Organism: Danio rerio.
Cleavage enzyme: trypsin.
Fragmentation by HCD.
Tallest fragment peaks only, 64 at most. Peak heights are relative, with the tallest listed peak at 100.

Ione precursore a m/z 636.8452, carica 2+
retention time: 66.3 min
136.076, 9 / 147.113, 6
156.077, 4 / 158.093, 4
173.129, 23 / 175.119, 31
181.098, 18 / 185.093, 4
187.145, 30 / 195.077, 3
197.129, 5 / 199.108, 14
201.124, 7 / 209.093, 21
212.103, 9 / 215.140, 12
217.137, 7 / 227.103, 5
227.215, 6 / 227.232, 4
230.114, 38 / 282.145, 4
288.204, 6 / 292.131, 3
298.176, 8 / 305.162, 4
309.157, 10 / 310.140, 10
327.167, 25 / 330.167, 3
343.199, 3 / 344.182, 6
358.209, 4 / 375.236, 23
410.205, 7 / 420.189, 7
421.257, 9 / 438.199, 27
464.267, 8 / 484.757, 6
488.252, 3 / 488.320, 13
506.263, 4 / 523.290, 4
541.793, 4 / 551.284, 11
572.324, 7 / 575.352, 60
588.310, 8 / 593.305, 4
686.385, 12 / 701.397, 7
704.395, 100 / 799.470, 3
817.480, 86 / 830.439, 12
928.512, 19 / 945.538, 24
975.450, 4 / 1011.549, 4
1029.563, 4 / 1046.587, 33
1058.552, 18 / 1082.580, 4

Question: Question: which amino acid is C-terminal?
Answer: It is arginine (R).

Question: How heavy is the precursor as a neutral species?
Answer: 1271.676 Da, where the mass equals 2 times (m/z − 1.00728).

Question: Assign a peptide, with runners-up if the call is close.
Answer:
- EPTQLESLSIR, 99%

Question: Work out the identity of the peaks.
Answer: {"175.119": "y1", "288.204": "y2", "375.236": "y3", "488.320": "y4", "575.352": "y5", "704.395": "y6", "817.480": "y7", "945.538": "y8", "1046.587": "y9", "572.324": "y10++", "227.103": "b2", "158.093": "y1-NH3", "358.209": "y3-NH3", "686.385": "y6-H2O", "799.470": "y7-H2O", "928.512": "y8-NH3", "464.267": "y8-H2O++", "1029.563": "y9-NH3", "209.093": "b2-H2O", "310.140": "b3-H2O", "438.199": "b4-H2O", "551.284": "b5-H2O", "199.108": "a2", "173.129": "SL-CO internal", "201.124": "SL internal", "212.103": "TQ-H2O internal", "230.114": "TQ internal", "309.157": "PTQ-H2O internal", "327.167": "PTQ internal", "330.167": "LES internal", "343.199": "TQL internal"}

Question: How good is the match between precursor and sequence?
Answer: We calculate m/z 636.8433, so the error is +2.9 ppm.

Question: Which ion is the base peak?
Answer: Assignment for m/z 704.395: y6, i.e. the last 6 residues (ESLSIR), charge 1+.